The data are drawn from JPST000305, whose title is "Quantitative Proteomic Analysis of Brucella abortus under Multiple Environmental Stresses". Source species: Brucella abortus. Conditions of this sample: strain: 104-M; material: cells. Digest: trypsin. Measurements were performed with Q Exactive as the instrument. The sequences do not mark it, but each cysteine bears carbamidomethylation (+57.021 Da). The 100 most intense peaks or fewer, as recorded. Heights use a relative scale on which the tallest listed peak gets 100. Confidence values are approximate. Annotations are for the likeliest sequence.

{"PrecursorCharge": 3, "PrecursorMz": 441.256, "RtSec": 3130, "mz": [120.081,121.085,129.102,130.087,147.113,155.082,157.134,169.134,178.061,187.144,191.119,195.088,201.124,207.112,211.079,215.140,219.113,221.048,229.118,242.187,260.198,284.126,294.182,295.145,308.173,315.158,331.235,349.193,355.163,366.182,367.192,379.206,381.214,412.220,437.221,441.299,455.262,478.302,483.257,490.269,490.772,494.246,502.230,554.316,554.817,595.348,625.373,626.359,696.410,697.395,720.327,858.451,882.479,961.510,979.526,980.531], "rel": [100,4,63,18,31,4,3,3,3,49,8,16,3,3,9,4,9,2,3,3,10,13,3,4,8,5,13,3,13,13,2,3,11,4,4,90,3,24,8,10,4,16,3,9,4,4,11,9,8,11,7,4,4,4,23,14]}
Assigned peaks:
120.081 F immonium
121.085 F immonium M+1
129.102 y1-H2O+
130.087 y1-NH3+
147.113 y1+
155.082 internal PG
187.144 a2+
191.119 internal AF-CO
215.140 b2+
219.113 internal AF
242.187 y2-H2O+
260.198 y2+
284.126 internal PGE
295.145 internal FF
331.235 y3+
349.193 b7++
355.163 internal PGEA
366.182 internal AFF
412.220 internal KPGE
437.221 internal AFFA
478.302 y4+
490.269 y9++
490.772 y9++ M+1
502.230 internal PGEAF
554.316 y10++
554.817 y10++ M+1
625.373 y5+
626.359 b6+
696.410 y6+
697.395 b7+
882.479 y8+
961.510 y9-H2O+
979.526 y9+
980.531 y9+ M+1
Possible peptides:
1) TLKPGEAFFAIK | 99%
PTMs: none; Theoretical neutral mass: 1320.7442 Da; Bond coverage: 9 of 11; From protein: UDP-N-acetylmuramoyl-tripeptide--D-alanyl-D-alanine ligase (murF, Q57C74); Protein positions: 41-52; Species: Brucella abortus; Observed mass: 1320.746 Da; Order not shown by the fragments: T1-L2, G5-E6